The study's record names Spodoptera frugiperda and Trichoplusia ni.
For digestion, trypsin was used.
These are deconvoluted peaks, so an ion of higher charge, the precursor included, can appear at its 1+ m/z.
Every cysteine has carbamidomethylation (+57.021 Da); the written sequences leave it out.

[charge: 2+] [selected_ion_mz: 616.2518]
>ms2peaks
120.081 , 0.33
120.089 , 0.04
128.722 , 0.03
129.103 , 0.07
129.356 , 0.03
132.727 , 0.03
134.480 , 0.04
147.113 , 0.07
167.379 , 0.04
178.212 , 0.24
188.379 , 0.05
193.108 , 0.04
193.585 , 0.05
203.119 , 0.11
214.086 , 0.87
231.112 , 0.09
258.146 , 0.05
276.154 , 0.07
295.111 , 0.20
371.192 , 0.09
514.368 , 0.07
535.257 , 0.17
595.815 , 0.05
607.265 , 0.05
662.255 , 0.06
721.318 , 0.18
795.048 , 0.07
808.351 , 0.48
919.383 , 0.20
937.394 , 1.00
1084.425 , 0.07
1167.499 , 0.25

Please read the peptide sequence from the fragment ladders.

Since the precursor at m/z 616.2518 has charge 2+, its neutral mass is 1230.489 Da.

y series (read from the C-terminus; start 19.018, water plus a proton):
y1 147.113: +128.095 = K
y2 276.154: +129.041 = E
y4 535.257: +259.103 = a gap that could be C(+57.02) + V, or M + Q
y? 721.318: +186.061 = a gap that could be W, or A + D, or E + G
y? 808.351: +87.033 = S
y? 937.394: +129.043 = E
y? 1084.425: +147.031 = M(+15.99)
Last y ion to MH+: 147.07 = F

Result: FM(+15.99)ES[gap 186.061][gap 259.103]EK, incomplete where a mass is shown.

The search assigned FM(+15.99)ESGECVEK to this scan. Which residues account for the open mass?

186.061 = GE (calculated 186.064)
259.103 = C(+57.02)V (calculated 259.099)
Total: 1230.490 Da calculated, 1230.489 Da from the precursor.

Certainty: 99%
Explained peaks: 147.113 y_1 +K; 276.154 y_2 +E; 535.257 y_4 +CV; 721.318 y_6 +GE; 808.351 y_7 +S; 937.394 y_8 +E; 1084.425 y_9 +M(+15.99); 295.111 b_2 +FM(+15.99); 129.103 y_1-H2O; 258.146 y_2-H2O; 919.383 y_8-H2O; 231.112 b_2-CH4SO; 120.081 immonium F